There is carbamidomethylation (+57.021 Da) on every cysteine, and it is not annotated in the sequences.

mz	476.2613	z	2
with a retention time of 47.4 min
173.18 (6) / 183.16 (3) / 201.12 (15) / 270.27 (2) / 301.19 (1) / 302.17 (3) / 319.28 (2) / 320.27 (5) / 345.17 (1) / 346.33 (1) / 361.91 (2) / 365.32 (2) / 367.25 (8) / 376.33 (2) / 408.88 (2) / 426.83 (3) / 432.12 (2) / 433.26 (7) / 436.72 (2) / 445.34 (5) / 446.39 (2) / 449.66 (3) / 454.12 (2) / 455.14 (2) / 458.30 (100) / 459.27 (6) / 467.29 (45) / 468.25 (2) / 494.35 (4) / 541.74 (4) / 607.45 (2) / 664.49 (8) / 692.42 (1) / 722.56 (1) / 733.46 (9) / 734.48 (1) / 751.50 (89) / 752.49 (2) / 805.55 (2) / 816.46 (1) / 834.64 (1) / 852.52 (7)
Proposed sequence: VTSGLEFAK
ID confidence: near certain
Elemental formula: C43H70N10O14 | Bonds covered: 6 of 8 | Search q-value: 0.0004 | Order taken from the database: G4-L5, F7-A8
Interpreted peaks:
173.18 (6) a2 / 183.16 (3) b2-H2O / 201.12 (15) b2 / 270.27 (2) b3-H2O / 301.19 (1) ? / 302.17 (3) ? / 319.28 (2) ? / 320.27 (5) ? / 345.17 (1) ? / 346.33 (1) ? / 361.91 (2) ? / 365.32 (2) y3 / 367.25 (8) ? / 376.33 (2) y7²⁺ / 408.88 (2) ? / 426.83 (3) y8²⁺ / 432.12 (2) ? / 433.26 (7) ? / 436.72 (2) ? / 445.34 (5) ? / 446.39 (2) ? / 449.66 (3) ? / 454.12 (2) ? / 455.14 (2) ? / 458.30 (100) b5 / 459.27 (6) b5+i / 467.29 (45) parent-H2O²⁺ / 468.25 (2) ? / 494.35 (4) y4 / 541.74 (4) ? / 607.45 (2) ? / 664.49 (8) y6 / 692.42 (1) ? / 722.56 (1) ? / 733.46 (9) y7-H2O / 734.48 (1) ? / 751.50 (89) y7 / 752.49 (2) y7+i / 805.55 (2) b8 / 816.46 (1) ? / 834.64 (1) ? / 852.52 (7) y8

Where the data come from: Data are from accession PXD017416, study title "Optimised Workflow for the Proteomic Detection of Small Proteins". Sampled organism(s): Bacillus subtilis subsp. subtilis str. 168. Conditions of this sample: strain: 168 trp+; material: cells; extract: Lys-C digest; method: LTQ Orbitrap Elite, CID. Spectra were acquired by CID fragmentation. Expect fragment mass errors of up to 0.5 m/z.